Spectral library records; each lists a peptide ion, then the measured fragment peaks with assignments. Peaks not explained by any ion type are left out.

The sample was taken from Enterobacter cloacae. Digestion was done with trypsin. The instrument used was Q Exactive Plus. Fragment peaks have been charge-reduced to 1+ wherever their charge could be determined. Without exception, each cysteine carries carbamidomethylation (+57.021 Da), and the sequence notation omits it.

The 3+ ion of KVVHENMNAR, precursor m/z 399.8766
84.08 , 100 = imm. K-NH3
871.39 , 85 = y7
110.07 , 41 = imm. H
734.33 , 38 = y6
605.28 , 37 = y5
491.24 , 21 = y4
360.20 , 19 = y3
102.06 , 17 = imm. E
1069.52 , 14 = y9
175.12 , 14 = y1
690.36 , 14 = b6-NH3
854.36 , 12 = y7-NH3
970.46 , 11 = y8
237.14 , 11 = VH internal
953.43 , 8 = y8-NH3
246.16 , 8 = y2
84.05 , 8 = imm. E-H2O
224.14 , 7 = b4-NH3++
464.30 , 7 = b4
1052.50 , 7 = y9-NH3
717.30 , 7 = y6-NH3
336.20 , 7 = VVH internal
104.05 , 6 = imm. M
447.27 , 5 = b4-NH3
576.31 , 5 = b5-NH3
267.11 , 5 = HE internal
209.14 , 4 = VH-CO internal
158.09 , 4 = y1-NH3
588.26 , 4 = y5-NH3
716.32 , 3 = y6-H2O
232.65 , 3 = b4++
Conf.: very high, 99%

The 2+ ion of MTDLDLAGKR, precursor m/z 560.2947
887.50 , 100 = y8
86.10 , 86 = imm. L/I
104.05 , 80 = imm. M
988.55 , 67 = y9
175.12 , 67 = y1
659.39 , 61 = y6
205.10 , 43 = a2
544.36 , 35 = y5
772.47 , 32 = y7
348.12 , 27 = b3
431.28 , 26 = y4
233.10 , 20 = b2
84.08 , 19 = imm. K-NH3
360.24 , 15 = y3
158.09 , 10 = y1-NH3
330.11 , 10 = b3-H2O
112.09 , 8 = imm. R-NH3
485.77 , 6 = y9-H2O++
215.09 , 6 = b2-H2O
386.74 , 6 = y7++
217.08 , 5 = TD internal
551.29 , 4 = precursor-H2O++
Conf.: very high, 99%